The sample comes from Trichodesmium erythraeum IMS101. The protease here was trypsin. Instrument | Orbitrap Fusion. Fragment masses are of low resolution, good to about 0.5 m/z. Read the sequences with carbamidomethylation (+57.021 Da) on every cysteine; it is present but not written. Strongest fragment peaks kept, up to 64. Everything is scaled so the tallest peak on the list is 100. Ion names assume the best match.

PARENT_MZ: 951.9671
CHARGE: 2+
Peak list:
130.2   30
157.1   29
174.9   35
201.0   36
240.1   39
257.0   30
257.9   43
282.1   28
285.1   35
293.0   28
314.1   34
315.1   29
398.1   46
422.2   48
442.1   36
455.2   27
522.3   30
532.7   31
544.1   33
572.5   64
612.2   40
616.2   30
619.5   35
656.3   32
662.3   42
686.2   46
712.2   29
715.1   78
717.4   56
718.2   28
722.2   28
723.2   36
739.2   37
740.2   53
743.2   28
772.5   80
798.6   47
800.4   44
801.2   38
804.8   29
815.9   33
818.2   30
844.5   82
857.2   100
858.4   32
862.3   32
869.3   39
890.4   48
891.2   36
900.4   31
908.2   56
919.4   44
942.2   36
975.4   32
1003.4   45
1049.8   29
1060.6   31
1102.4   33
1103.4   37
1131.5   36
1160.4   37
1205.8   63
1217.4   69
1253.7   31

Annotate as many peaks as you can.
y3 (422.2) | y5 (686.2) | y7 (900.4) | y9 (1160.4) | b3 (314.1) | b6 (743.2) | b7 (890.4) | b8 (1003.4) | b9 (1102.4) | b10 (1217.4) | y2-H2O (257.0) | a2 (157.1)

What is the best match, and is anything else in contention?
IAEYEHFLVDYTFQK - 0.99

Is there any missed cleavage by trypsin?
Missed cleavages: none.

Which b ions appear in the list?
b3, b6, b7, b8, b9 and b10.

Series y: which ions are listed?
y3, y5, y7 and y9.

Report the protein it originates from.
Aminotransferase, class V (Tery_0201, Q119Y4), residues 315 to 329.